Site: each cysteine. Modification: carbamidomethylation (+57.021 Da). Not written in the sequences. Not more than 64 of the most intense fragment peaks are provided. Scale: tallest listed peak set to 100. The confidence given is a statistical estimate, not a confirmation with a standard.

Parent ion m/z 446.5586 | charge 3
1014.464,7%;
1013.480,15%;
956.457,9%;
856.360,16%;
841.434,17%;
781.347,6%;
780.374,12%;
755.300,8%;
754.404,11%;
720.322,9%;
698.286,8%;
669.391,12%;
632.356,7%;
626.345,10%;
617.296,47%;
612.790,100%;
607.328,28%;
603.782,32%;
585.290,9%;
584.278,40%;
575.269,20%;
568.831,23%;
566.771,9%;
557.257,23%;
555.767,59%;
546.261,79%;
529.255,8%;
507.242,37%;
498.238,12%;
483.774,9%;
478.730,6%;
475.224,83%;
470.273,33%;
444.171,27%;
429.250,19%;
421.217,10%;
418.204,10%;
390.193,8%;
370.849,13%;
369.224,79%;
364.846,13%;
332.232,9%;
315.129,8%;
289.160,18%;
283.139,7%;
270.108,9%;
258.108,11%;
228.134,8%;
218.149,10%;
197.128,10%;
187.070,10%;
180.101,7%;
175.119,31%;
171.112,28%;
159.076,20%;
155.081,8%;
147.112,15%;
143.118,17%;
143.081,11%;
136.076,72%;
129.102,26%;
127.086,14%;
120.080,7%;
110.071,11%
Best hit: LGGPGDSFHTPPR
Certainty: 0.99
Modified residues: none
Calculated mass: 1336.6524 Da
Precursor error: +1.2 ppm
Intensity explained: 45%
Bond coverage: 11 of 12
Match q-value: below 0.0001
From protein: Alpha-L-iduronidase (IDUA, P35475)
Residues: 218-230
Precursor neutral mass: 1336.654 Da
Order not fixed by the main ion series: none
Ions assigned: {"imm H": 110.071, "imm F": 120.080, "int. GP-CO": 127.086, "a2": 143.118, "int. GP": 155.081, "b2": 171.112, "y1": 175.119, "b3": 228.134, "int. PGD": 270.108, "y3": 369.224, "y10+++": 370.849, "y7++": 421.217, "y4": 470.273, "y8++": 478.730, "y9-H2O++": 498.238, "y9++": 507.242, "y10++": 555.767, "y11-H2O++": 575.269, "y12-H2O++": 603.782, "y5": 607.328, "y12++": 612.790, "y6": 754.404, "y7": 841.434, "y8": 956.457, "y9": 1013.480}
Probable second peptide in the scan: DAQELYAAGENR [z=3] - b2 187.070, y2 289.160, b3 315.129, y3 418.204, b4 444.171, y4 475.224, y5 546.261, b5 557.257, y6 617.296, b6 720.322

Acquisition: Organism of origin: Homo sapiens. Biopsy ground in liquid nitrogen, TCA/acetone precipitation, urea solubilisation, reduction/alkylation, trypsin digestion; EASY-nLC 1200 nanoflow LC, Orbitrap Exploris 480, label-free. Recorded for this sample: material: colon biopsy tissue; clinical group: severe ulcerative colitis; treatment: none (no infliximab history). Peptides were produced with trypsin as the protease. Setup: Orbitrap Exploris 480, HCD.